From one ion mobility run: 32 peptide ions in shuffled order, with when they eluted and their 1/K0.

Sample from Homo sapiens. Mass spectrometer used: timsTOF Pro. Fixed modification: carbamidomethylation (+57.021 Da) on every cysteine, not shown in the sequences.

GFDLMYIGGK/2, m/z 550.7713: 68.9 min, 1/K0 0.873
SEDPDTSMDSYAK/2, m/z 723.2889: 33.5 min, 1/K0 0.980
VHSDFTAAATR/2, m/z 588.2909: 22.6 min, 1/K0 0.925
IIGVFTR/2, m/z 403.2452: 45.6 min, 1/K0 0.770
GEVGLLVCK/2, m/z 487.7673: 42.9 min, 1/K0 0.829
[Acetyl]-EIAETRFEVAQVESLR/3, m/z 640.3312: 61.8 min, 1/K0 0.858
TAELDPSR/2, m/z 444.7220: 19.8 min, 1/K0 0.818
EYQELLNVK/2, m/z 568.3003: 48.4 min, 1/K0 0.905
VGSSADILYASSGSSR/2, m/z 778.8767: 42.7 min, 1/K0 1.030
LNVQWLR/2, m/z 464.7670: 55.7 min, 1/K0 0.813
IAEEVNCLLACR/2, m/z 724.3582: 57.8 min, 1/K0 0.985
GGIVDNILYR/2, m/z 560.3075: 61.7 min, 1/K0 0.905
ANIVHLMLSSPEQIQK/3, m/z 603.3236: 62.3 min, 1/K0 0.841
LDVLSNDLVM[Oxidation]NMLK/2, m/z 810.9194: 88.1 min, 1/K0 1.050
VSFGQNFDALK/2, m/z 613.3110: 57.6 min, 1/K0 0.935
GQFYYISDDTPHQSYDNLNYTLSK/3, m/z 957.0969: 66.8 min, 1/K0 1.027
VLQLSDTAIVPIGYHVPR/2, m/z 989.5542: 73.6 min, 1/K0 1.213
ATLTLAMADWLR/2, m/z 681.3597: 88.9 min, 1/K0 0.987
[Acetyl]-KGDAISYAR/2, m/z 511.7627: 55.5 min, 1/K0 0.845
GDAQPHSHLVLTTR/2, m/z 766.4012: 24.1 min, 1/K0 1.051
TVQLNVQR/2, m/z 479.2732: 29.3 min, 1/K0 0.819
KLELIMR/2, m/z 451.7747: 38.2 min, 1/K0 0.800
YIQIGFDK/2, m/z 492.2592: 50.2 min, 1/K0 0.826
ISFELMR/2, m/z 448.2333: 58.8 min, 1/K0 0.785
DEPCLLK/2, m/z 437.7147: 37.4 min, 1/K0 0.792
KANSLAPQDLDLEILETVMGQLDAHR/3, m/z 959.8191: 105.5 min, 1/K0 1.102
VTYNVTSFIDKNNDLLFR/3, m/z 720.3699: 80.7 min, 1/K0 0.922
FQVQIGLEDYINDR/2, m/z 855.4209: 78.4 min, 1/K0 1.093
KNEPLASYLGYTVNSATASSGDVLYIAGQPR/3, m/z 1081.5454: 85.9 min, 1/K0 1.094
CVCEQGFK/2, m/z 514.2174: 21.8 min, 1/K0 0.832
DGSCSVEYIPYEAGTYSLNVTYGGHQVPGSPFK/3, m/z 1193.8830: 83.4 min, 1/K0 1.112
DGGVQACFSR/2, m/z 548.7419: 32.9 min, 1/K0 0.821